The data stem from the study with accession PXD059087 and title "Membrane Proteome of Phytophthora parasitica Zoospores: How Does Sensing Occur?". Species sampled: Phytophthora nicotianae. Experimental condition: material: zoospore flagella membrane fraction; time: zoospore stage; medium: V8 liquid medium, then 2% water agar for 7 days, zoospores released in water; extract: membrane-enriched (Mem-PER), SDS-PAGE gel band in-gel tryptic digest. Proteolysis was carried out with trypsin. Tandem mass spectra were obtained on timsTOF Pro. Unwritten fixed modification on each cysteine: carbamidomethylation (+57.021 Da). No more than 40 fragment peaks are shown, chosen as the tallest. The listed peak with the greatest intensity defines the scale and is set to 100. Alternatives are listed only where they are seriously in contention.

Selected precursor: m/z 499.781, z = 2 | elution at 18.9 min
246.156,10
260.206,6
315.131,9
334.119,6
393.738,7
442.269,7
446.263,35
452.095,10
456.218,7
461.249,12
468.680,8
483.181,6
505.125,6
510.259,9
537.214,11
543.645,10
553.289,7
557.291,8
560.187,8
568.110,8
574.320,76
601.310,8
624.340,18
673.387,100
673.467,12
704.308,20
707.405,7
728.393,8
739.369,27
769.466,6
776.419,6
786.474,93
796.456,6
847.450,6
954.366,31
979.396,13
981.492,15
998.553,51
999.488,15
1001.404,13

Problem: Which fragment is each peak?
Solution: 315.131 is int QAD, 393.738 is y7^2, 442.269 is y8^2, 446.263 is y4, 553.289 is b5, 557.291 is y5-17, 574.320 is y5, 624.340 is b6, 673.387 is y6, 739.369 is b7, 786.474 is y7, 998.553 is precursor

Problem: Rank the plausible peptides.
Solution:
#1 DPIVQADIK, 99%

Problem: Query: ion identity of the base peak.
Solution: m/z 673.387 corresponds to y6, i.e. the last 6 residues (VQADIK), charge 1+.